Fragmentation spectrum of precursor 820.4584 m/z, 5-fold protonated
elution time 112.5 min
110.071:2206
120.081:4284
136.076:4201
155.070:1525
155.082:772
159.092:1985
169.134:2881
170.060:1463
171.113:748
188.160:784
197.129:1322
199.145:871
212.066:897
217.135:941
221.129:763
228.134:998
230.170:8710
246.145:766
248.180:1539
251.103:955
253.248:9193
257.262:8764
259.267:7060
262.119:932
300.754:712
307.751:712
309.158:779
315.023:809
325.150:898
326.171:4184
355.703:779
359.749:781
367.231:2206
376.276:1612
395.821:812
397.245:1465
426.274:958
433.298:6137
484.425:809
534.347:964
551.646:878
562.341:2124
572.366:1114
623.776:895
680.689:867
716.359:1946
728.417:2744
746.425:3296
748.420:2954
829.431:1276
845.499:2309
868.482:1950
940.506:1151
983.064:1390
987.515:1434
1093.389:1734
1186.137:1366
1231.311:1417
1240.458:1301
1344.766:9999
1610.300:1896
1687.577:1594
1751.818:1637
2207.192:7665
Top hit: (tmt)-HYADLSAK(tmt)PFFSGLVDYIISGPVVAMIWEGK(tmt) - probable, 90%
PTMs: a TMT 6/10/11-plex tag on the N-terminus, a TMT 6/10/11-plex tag on K8 and a TMT 6/10/11-plex tag on K31 | Monoisotopic mass: 4097.2309 Da | Error: +6.0 ppm | Matched intensity: 42% | Neutral mass: 4097.256 Da | Residues the ladder does not order: Y2-D4, L5-A7, P9-F11, S12-G13, L14-D16, Y17-I27
Peak annotations:
- y1 +K(tmt), 376.276
- y2 +G, 433.298
- y3 +E, 562.341
- y4 +W, 748.420
- b1 +(tmt)-H, 367.231
- b4 +YAD, 716.359
- b7 +LSA, 987.515
- b8 +K(tmt), 1344.766
- b11^2+ +PFF, 868.482
- b13^2+ +SG, 940.506
- b16 +LVD, 2207.192
- Imm-H, 110.071
- Imm-F, 120.081
- Imm-Y, 136.076
- Imm-W, 159.092
- tag ion, 230.170

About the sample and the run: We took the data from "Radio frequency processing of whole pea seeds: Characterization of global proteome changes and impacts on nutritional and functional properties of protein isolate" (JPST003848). The sample derives from Lathyrus oleraceus subsp. oleraceus. Sample conditions: material: seed protein isolate. Proteins were subjected to digestion with trypsin. Data acquired on Q Exactive.